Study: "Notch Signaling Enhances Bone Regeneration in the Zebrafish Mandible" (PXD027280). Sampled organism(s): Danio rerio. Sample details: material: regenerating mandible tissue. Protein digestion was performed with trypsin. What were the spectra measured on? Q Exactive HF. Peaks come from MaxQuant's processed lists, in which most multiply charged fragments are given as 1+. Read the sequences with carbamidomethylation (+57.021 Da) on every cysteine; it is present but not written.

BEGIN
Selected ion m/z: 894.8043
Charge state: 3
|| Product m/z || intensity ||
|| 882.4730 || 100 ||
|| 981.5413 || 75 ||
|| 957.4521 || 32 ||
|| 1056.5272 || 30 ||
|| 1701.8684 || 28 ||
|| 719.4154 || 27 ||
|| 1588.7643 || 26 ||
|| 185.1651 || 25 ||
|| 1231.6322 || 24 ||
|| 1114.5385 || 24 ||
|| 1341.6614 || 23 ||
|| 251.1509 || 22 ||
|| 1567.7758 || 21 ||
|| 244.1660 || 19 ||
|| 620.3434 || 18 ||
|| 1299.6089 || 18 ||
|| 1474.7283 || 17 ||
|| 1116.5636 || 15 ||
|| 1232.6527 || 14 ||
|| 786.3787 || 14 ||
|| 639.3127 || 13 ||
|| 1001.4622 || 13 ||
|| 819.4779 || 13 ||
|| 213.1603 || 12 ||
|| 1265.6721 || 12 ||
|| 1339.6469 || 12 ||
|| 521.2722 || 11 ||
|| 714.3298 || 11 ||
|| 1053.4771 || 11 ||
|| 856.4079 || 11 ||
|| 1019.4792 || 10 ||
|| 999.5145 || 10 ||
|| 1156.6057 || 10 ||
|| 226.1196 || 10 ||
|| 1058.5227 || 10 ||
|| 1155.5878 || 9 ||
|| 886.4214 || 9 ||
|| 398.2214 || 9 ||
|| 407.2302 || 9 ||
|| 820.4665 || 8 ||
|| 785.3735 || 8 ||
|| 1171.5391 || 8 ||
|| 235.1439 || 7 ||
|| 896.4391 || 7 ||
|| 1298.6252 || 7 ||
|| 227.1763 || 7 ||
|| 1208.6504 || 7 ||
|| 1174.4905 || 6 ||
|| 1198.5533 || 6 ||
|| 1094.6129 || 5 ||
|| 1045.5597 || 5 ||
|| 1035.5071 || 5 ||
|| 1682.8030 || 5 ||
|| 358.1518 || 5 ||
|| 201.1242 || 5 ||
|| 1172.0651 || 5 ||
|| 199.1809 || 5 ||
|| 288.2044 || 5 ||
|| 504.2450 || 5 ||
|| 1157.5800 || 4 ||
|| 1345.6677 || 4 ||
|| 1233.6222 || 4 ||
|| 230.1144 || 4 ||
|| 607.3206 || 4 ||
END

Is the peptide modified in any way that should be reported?
No.

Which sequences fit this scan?
LVEGVLHAPEADWGNLVYVVNYPK
Probability correct: 0.99
Alternative assignments: none found

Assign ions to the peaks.
185.1651	a2
213.1603	b2
244.1660	y2
251.1509	LH internal
358.1518	WGN internal
407.2302	y3
504.2450	y4-NH3
521.2722	y4
607.3206	b12-H2O++
620.3434	y5
719.4154	y6
786.3787	b15-NH3++
819.4779	b8
882.4730	y7
981.5413	y8
1045.5597	b10
1094.6129	y9
1208.6504	y10
1231.6322	b12
1265.6721	y11
1474.7283	b14
1588.7643	b15
1701.8684	b16